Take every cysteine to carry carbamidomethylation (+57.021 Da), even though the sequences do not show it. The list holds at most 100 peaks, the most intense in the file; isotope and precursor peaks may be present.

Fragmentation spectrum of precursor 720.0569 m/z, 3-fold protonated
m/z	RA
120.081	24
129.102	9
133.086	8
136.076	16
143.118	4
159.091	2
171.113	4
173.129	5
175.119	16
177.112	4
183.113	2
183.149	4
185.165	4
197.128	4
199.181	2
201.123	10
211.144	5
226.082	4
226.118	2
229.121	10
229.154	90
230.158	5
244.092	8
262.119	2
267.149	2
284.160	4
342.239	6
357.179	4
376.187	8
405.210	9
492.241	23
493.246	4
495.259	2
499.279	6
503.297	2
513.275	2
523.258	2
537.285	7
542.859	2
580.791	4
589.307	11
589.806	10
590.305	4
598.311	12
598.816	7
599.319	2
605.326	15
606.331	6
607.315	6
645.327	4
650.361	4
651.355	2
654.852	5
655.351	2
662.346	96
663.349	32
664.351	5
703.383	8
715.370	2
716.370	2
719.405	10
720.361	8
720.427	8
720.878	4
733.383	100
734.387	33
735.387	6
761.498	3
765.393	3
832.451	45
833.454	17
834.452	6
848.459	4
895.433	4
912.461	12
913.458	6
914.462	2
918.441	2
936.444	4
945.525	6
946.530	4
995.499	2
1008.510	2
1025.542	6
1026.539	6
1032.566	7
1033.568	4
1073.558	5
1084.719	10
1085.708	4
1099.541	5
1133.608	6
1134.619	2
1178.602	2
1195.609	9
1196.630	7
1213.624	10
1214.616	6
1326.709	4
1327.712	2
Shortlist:
1. LDFFKNFLTSLVAGLSTER | secure, 99%
Mods: none
Elemental formula: C100H156N24O29
Monoisotopic mass: 2157.1470 Da
Protein: E3 ubiquitin-protein ligase listerin (LTN1, O94822)
Position in protein: 379-397
Measured neutral mass: 2157.149 Da
Fragment matches: immonium F (120.081) | internal VA-CO (143.118) | internal VA (171.113) | y1 (175.119) | a2 (201.123) | b2 (229.121) | internal NF (262.119) | b3 (376.187) | y3 (405.210) | y4 (492.241) | y4 iso1 (493.246) | a4 (495.259) | internal KNFL (503.297) | b8++ (513.275) | b4 (523.258) | internal FFKN (537.285) | b10-H2O++ (598.311) | b10-H2O++ iso1 (598.816) | b10-H2O++ iso2 (599.319) | y5 (605.326) | y5 iso1 (606.331) | b10++ (607.315) | b5 (651.355) | b11-H2O++ (654.852) | b11-H2O++ iso1 (655.351) | y6 (662.346) | y6 iso1 (663.349) | y6 iso2 (664.351) | y7-H2O (715.370) | y7 (733.383) | y7 iso1 (734.387) | y7 iso2 (735.387) | b6 (765.393) | y8 (832.451) | y8 iso1 (833.454) | y8 iso2 (834.452) | b7-NH3 (895.433) | b7 (912.461) | b7 iso1 (913.458) | b7 iso2 (914.462) | b8-NH3 (1008.510) | b8 (1025.542) | b8 iso1 (1026.539) | y10 (1032.566) | y10 iso1 (1033.568) | y11 (1133.608) | y11 iso1 (1134.619) | b10-H2O (1195.609) | b10 (1213.624) | b11 (1326.709) | b11 iso1 (1327.712)

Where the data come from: Sample from Homo sapiens. Digestion: trypsin. Precursors were fragmented using HCD.